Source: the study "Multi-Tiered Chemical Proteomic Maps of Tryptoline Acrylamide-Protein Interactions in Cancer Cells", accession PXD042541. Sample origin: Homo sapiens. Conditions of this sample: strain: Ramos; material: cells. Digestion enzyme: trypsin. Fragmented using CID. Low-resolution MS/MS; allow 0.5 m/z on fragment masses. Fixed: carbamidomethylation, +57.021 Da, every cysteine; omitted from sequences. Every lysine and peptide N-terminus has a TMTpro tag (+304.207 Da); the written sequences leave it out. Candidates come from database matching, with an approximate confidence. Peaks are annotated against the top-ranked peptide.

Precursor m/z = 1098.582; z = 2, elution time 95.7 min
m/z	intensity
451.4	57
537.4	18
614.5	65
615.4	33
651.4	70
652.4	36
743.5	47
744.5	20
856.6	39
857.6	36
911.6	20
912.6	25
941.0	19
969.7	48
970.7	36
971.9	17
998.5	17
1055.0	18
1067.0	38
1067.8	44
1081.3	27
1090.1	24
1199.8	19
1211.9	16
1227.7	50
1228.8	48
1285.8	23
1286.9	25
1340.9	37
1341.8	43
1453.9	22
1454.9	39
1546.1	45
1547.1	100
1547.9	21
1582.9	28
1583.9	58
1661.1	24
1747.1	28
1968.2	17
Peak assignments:
451.4,y1 +K
614.5,y2 +Y
743.5,y3 +E
856.6,y4 +L
969.7,y5 +I
1285.8,y8 +SND
1546.1,y10 +PY
537.4,b2 +TM
651.4,b3 +N
911.6,b5 +PY
998.5,b6 +S
1227.7,b8 +ND
1340.9,b9 +I
1453.9,b10 +L
1582.9,b11 +E
1199.8,a8
615.4,y2 13C
652.4,b3 13C
744.5,y3 13C
970.7,y5 13C
1228.8,b8 13C
Hits: {"TMNPYSNDILEYK": "firm, 99%"}
Formula: C86[13C]14H156N18[15N]4O30S | Monoisotopic mass: 2195.1430 Da | Cleavages seen: 9 of 12 | Source protein: Centrosomal protein of 41 kDa (CEP41, Q9BYV8) | Observed mass: 2195.149 Da